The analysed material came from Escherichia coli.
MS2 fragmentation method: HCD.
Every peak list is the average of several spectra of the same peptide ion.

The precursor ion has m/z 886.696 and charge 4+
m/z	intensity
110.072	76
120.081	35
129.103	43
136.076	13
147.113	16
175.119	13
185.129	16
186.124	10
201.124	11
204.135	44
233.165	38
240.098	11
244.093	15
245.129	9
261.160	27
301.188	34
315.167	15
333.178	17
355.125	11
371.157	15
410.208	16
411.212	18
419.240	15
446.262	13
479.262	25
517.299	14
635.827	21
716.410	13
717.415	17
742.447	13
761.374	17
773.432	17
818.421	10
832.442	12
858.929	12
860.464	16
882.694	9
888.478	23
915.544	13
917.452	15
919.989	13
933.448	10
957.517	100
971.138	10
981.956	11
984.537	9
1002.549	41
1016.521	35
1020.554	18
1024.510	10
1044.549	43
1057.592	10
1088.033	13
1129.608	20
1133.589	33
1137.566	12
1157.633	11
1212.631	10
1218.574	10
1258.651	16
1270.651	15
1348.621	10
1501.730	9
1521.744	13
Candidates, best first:
1. IFNTNHAFC[Carbamidomethyl]LETEKGAEIVVHMGIDTVALEGK (confidence 0.99)
Elemental formula: C156H247N41O49S2; Explained intensity: 46%; Species: Escherichia coli; Residues the ladder does not order: I1-F2, N3-L10, E11-K14, G15-E17, I18-V19, G23-I24, T26-V27
Matched peaks: 110.072 (Imm-H), 120.081 (Imm-F), 129.103 (y1-H2O), 147.113 (y1), 185.129 (int AL), 186.124 (y2-H2O), 201.124 (int TV), 204.135 (y2), 233.165 (a2), 261.160 (b2), 315.167 (y3-H2O), 333.178 (y3), 446.262 (y4), 517.299 (y5), 635.827 (y12++), 717.415 (y7), 832.442 (y8), 919.989 (y18++), 981.956 (b17++), 984.537 (y10-H2O), 1002.549 (y10), 1088.033 (b19++), 1133.589 (y11), 1137.566 (b20++), 1218.574 (b10), 1270.651 (y12)